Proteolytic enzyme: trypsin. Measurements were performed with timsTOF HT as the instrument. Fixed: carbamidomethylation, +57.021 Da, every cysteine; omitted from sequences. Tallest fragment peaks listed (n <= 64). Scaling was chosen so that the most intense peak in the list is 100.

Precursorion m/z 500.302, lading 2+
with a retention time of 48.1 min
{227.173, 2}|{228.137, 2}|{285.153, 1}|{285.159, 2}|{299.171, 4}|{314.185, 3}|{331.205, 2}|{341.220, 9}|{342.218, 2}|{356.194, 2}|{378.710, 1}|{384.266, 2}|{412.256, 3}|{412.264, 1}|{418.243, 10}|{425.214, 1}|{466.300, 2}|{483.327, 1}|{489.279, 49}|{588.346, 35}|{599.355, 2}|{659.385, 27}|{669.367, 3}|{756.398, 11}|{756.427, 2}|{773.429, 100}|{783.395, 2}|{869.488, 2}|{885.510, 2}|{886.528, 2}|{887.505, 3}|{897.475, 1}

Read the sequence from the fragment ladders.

For precursor m/z 500.302 and charge 2+: neutral mass 998.589 Da.

Take water plus a proton (19.018) as the start and read the y series from the C-terminus:
y(n) 331.205: +312.187 = perhaps R + R
y(n) 418.243: +87.038 = S
y(n) 489.279: +71.036 = A
y(n) 588.346: +99.067 = V
y(n) 659.385: +71.039 = A
y(n) 773.429: +114.044 = N
End of the y ladder to MH+: 226.17 = perhaps L/I + L/I

b ladder, read from the N-terminal end, beginning with a proton (1.007):
b2 227.173: +226.166 = perhaps L/I + L/I
b3 341.220: +114.047 = N
b4 412.256: +71.036 = A

From these steps alone: [226.166]NAVAS[312.187].

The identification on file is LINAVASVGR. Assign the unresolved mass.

226.166 = LI (calculated 226.168)
312.187 = VGR (calculated 312.191)
Calculated mass 998.587 Da; observed 998.589 Da.

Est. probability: 0.99
Ion assignments: {"y(8)": 773.429, "y(5)": 489.279, "y(6)": 588.346, "y(7)": 659.385, "y(8)-NH3": 756.398, "y(4)": 418.243, "b(3)": 341.220, "int. INA": 299.171, "b(4)": 412.256, "y(3)-NH3": 314.185, "int. NAV": 285.159, "y(3)": 331.205, "b(2)": 227.173, "int. NAVA": 356.194, "y(9)-NH3": 869.488, "y(8)-NH3^2": 378.710}